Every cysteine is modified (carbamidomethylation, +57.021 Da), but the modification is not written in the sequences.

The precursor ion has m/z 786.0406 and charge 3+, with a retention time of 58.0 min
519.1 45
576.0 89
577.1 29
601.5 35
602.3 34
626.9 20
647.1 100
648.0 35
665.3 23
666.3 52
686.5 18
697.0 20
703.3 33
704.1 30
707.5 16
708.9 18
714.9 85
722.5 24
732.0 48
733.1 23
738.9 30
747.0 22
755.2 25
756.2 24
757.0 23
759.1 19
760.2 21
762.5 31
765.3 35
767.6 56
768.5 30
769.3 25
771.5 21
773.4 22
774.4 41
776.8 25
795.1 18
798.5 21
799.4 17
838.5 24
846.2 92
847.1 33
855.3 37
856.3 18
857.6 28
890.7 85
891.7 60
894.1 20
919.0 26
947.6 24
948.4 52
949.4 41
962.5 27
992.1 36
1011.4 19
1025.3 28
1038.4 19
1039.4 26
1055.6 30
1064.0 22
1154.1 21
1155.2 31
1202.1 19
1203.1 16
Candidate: NDPPSGNIVMEPEDTLAGGSISR, probability 0.90
Mods: none | Error: -0.5 ppm | Matched intensity: 31% | Backbone bonds with an ion: 9 of 22 | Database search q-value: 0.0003 | Observed mass: 2355.100 Da | Order not fixed by the main ion series: N1-D2, P3-I8, P12-T15, G19-R23
Explained peaks: 519.1 y5; 576.0 y6; 577.1 y6 M+1; 601.5 y12(2+); 647.1 y7; 648.0 y7 M+1; 666.3 y13(2+); 732.0 y14(2+); 760.2 y8; 795.1 b8; 855.3 b16(2+); 890.7 b17(2+); 1025.3 b10; 1064.0 y21(2+); 1154.1 b11

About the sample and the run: The sample was digested using trypsin. The technique used to fragment the peptides was CID. Fragment tolerance: 0.5 m/z.